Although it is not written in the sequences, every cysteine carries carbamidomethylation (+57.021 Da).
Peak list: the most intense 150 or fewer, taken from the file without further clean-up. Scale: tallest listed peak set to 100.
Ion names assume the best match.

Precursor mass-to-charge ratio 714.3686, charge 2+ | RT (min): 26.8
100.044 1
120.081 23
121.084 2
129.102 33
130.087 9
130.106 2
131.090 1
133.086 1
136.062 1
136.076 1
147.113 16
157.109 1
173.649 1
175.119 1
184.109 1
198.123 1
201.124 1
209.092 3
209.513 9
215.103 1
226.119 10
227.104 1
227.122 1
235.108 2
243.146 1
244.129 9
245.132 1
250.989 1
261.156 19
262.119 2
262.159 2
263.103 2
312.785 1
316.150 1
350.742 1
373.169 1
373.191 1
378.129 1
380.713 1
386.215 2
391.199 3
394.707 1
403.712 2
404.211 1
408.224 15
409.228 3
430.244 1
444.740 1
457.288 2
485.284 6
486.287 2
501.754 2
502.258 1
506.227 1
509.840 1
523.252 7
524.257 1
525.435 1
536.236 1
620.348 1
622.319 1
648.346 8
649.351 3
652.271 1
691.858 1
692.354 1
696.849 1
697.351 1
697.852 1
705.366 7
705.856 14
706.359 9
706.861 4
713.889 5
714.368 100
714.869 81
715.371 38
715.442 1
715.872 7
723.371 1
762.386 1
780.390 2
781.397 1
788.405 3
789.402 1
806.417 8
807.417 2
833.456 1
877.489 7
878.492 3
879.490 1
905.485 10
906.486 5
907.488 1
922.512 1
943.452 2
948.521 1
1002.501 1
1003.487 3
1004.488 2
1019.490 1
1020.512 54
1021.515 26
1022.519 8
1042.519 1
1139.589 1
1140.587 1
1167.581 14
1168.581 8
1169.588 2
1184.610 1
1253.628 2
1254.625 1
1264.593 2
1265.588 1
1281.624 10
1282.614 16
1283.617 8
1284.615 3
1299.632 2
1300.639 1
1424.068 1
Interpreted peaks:
120.081  imm F
121.084  imm F iso1
129.102  y1-H2O
130.087  y1-NH3
130.106  y1-H2O iso1
131.090  y1-NH3 iso1
136.076  imm Y
147.113  y1
201.124  internal-TV
215.103  internal-VD
235.108  internal-DF-CO
243.146  y2-H2O
244.129  y2-NH3
245.132  y2-NH3 iso1
261.156  y2
262.119  internal-FN
262.159  y2 iso1
263.103  internal-DF
316.150  internal-TVD
386.215  b3
391.199  y3-NH3
394.707  b7-H2O++
403.712  b7++
404.211  b7++ iso1
408.224  y3
409.228  y3 iso1
457.288  a4
485.284  b4
486.287  b4 iso1
501.754  b9-H2O++
502.258  b9-H2O++ iso1
506.227  y4-NH3
523.252  y4
524.257  y4 iso1
620.348  a5
622.319  y5
648.346  b5
649.351  b5 iso1
705.366  b6
705.856  p-NH3++
706.359  p-NH3++ iso1
706.861  p-NH3++ iso2
714.368  p++
714.869  p++ iso1
715.371  p++ iso2
715.872  p++ iso3
723.371  y6
762.386  y7-H2O
780.390  y7
781.397  y7 iso1
788.405  b7-H2O
789.402  b7-H2O iso1
806.417  b7
807.417  b7 iso1
877.489  a8
878.492  a8 iso1
879.490  a8 iso2
905.485  b8
906.486  b8 iso1
907.488  b8 iso2
943.452  y8
1002.501  b9-H2O
1003.487  b9-NH3
1004.488  b9-NH3 iso1
1020.512  b9
1021.515  b9 iso1
1022.519  b9 iso2
1042.519  y9
1139.589  a10
1140.587  a10 iso1
1167.581  b10
1168.581  b10 iso1
1169.588  b10 iso2
1253.628  y11-H2O
1254.625  y11-H2O iso1
1264.593  b11-NH3
1265.588  b11-NH3 iso1
1281.624  b11
Ranking: {"RTQVYGTVDFNK": 0.99}
Modifications: none
Theoretical neutral mass: 1426.7205 Da
Intensity explained: 89%
Bond coverage: 9 of 11
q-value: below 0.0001
Source protein: Porin (H16_A0083, Q0KFI6)
Location: 328-339
Precursor neutral mass: 1426.723 Da
Order not fixed by the main ion series: R1-Q3

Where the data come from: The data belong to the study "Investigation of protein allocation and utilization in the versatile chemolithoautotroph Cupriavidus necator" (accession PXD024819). The analysed material came from Cupriavidus necator H16. Bead-beating lysis in urea/TEAB, DTT reduction, chloroacetamide alkylation, Lys-C and trypsin digestion, SPE cleanup; nanoLC C18 (50 cm) 90 min gradient on Q Exactive HF, data-dependent top-8 acquisition, label-free. Recorded for this sample: strain: H16 (DSM 428); genome: GCA_000009285.2; material: whole cells; setting: chemostat steady state; medium: minimal medium, ammonium limitation (fructose carbon source); dilution rate: 0.25 per hour. Cleaved with trypsin. Instrument = Q Exactive HF; fragmentation = HCD.